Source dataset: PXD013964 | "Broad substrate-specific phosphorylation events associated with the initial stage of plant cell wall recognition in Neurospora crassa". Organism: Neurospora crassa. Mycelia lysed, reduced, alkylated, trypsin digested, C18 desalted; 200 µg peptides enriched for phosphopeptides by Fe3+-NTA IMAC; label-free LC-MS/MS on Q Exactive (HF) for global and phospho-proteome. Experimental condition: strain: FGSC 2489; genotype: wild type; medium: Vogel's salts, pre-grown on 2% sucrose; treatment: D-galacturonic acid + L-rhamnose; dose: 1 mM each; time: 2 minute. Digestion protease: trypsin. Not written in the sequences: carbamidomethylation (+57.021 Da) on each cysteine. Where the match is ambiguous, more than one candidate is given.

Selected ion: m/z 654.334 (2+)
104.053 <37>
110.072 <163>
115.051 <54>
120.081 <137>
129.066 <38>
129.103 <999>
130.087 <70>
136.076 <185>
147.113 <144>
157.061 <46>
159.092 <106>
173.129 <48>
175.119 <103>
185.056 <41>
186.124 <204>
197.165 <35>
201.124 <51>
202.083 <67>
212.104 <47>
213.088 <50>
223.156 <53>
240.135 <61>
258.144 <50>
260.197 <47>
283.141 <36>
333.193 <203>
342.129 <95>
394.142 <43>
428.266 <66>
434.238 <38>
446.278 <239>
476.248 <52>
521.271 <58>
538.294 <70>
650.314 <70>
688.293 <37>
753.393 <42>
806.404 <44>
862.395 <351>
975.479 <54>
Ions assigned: 120.08 = imm F, 129.10 = y1-18, 130.09 = y1-17, 147.11 = y1, 159.09 = imm W, 333.19 = b3, 342.13 = int(PDE), 428.27 = b4-18, 434.24 = y3, 446.28 = b4, 521.27 = y4, 650.31 = y5, 862.40 = y7, 975.48 = b9
Assignment: FGKIPDESTWK
Estimated probability: 0.99
Alternative assignments: none
Mods: none
Elemental formula: C61H90N14O18
Calculated monoisotopic mass: 1306.6558 Da
Matched intensity: 61%
Source protein: phosphoserine transaminase (ser-7, Q7RWH9)
Taxon: Neurospora crassa
Precursor neutral mass: 1306.653 Da
Order not shown by the fragments: F1-K3, P5-D6